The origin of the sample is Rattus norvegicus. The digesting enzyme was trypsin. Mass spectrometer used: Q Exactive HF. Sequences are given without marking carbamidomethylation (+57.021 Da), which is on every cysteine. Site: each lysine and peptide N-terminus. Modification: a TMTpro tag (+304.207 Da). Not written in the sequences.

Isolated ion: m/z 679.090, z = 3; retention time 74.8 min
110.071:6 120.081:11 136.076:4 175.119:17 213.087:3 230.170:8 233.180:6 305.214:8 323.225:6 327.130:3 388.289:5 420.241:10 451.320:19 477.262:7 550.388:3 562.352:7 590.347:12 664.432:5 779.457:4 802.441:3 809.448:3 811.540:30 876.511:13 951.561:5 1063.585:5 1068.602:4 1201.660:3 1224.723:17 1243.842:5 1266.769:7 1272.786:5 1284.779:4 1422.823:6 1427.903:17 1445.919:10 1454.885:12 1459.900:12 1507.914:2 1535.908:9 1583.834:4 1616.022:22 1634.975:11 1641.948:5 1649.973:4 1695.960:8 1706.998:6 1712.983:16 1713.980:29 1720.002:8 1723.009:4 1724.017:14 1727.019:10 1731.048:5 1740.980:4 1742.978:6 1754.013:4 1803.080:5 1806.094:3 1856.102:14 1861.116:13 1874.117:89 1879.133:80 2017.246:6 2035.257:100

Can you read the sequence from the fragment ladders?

Converting the precursor at m/z 679.090 (3+) to neutral mass gives 2034.248 Da.

Reading the y ions from the C-terminus, with water plus a proton (19.018) as the start:
y1 175.119: +156.101 = R
y ion 811.540: +636.421 = a gap, not read here
y ion 1243.842: +432.302 = K(+304.21)
y ion 1445.919: +202.077 = a gap consistent with A + M, or D + S, or T + T
y ion 1616.022: +170.103 = a gap consistent with A + V, or G + L/I
From the final y ion to the full peptide (MH+): 419.23 = D with the terminal +304.21

From a start of one proton (1.007), the b ions read from the N-terminal end:
b1 420.241: +419.234 = D with the terminal +304.21
b2 477.262: +57.021 = G
b3 590.347: +113.085 = L/I
b ion 1224.723: +634.376 = a gap, not read here
b ion 1422.823: +198.100 = a gap consistent with P + T
b ion 1535.908: +113.085 = L/I
b ion 1634.975: +99.067 = V
(MH+ - H2O) less the final b ion: 382.27 = a gap, not read here

Joining the ladders at b 1634.975 and y 175.119: 226.17 = a gap consistent with L/I + L/I

From these steps alone: DGL<gap 202.077>K<gap 198.100>LV<gap 226.17>R. Read L as L or I.

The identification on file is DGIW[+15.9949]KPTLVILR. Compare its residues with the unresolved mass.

W[+15.9949] accounts for the 202.077 gap (calc. 202.074).
PT accounts for the 198.100 gap (calc. 198.100).
IL accounts for the 226.17 gap (calc. 226.168).
Its calculated mass is 2034.249 Da, and the precursor gives 2034.248.

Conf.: 90%
Interpreted peaks: y1 at 175.119, y7 at 811.540, y8 at 1243.842, y9 at 1445.919, y11 at 1616.022, b1 at 420.241, b2 at 477.262, b3 at 590.347, b5 at 1224.723, b7 at 1422.823, b8 at 1535.908, b9 at 1634.975, y9-18 at 1427.903, a3 at 562.352, a8 at 1507.914, precursor at 2035.257, cleaved tag at 305.214